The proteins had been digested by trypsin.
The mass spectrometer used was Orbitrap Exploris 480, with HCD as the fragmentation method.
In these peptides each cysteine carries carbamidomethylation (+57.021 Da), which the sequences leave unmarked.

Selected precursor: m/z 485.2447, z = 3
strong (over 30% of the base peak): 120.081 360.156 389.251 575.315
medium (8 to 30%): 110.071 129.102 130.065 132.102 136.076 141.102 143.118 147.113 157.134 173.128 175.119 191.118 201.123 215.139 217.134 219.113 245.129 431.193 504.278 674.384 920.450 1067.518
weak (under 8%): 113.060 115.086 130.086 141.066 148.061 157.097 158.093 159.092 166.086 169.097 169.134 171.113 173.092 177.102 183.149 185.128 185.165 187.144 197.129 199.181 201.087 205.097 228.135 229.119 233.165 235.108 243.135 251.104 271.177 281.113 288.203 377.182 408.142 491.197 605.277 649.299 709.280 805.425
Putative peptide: AFAPFDMVADTLR
Confidence in the match: 99%
Mods: none; Molecular formula: C66H100N16O19S; Bond coverage: 10 of 12; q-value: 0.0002; Termini: one end was not made by the enzyme; Order not shown by the fragments: A1-F2, A3-P4
What each peak is: {"120.08": "imm F", "141.10": "internal AP-CO", "143.12": "internal VA-CO", "158.09": "y1-NH3", "169.10": "internal AP", "171.11": "internal VA", "175.12": "y1", "187.14": "internal TL-CO", "191.12": "a2", "197.13": "internal TL-H2O", "215.14": "internal TL", "217.13": "internal PF-CO", "219.11": "b2", "245.13": "internal PF", "271.18": "y2-NH3", "288.20": "y2", "360.16": "internal PFD", "389.25": "y3", "431.19": "internal APFD", "491.20": "internal PFDM", "504.28": "y4", "575.32": "y5", "649.30": "b6", "674.38": "y6", "805.43": "y7", "920.45": "y8", "1067.52": "y9"}